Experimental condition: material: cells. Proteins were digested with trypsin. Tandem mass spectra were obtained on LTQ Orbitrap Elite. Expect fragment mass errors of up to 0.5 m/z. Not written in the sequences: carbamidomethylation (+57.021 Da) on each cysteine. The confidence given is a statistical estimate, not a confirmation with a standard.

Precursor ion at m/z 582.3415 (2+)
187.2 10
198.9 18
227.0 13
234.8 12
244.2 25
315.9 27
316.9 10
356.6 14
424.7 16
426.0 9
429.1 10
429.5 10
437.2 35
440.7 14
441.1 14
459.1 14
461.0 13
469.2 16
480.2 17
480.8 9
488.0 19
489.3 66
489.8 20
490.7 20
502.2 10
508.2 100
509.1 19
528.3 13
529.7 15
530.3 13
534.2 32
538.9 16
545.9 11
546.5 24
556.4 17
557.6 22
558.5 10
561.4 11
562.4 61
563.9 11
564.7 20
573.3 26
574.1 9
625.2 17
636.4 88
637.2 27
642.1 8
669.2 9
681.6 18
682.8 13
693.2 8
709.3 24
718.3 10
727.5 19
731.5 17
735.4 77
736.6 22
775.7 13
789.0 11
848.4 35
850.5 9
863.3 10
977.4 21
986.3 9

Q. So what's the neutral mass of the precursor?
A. From (m/z − 1.00728) × 2 we get 1162.668 Da.

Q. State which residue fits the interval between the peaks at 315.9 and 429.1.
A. They sit 113.2 apart, and that matches leucine or isoleucine (L/I) (residue mass 113.1).

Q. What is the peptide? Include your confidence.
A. SVELVKAYVR
Assignment confidence: very strong
Next best: none close

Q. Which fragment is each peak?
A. 315.9 b(3), 424.7 y(7)^2+, 429.1 b(4), 437.2 y(3), 489.3 y(8)^2+, 508.2 y(4), 509.1 y(4) M+1, 528.3 b(5), 538.9 y(9)^2+, 573.3 prec-18^2+, 636.4 y(5), 637.2 y(5) M+1, 709.3 b(7)-18, 718.3 y(6)-17, 727.5 b(7), 735.4 y(6), 736.6 y(6) M+1, 848.4 y(7), 977.4 y(8)

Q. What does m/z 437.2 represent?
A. mz=437.2; ion=y(3); description=the last 3 residues (YVR), charge 1+

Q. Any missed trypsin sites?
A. The chain stayed uncut after K6, which makes 1.

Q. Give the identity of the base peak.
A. Assignment for m/z 508.2: y(4), i.e. the last 4 residues (AYVR), charge 1+.

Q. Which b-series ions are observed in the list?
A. b3, b4, b5 and b7.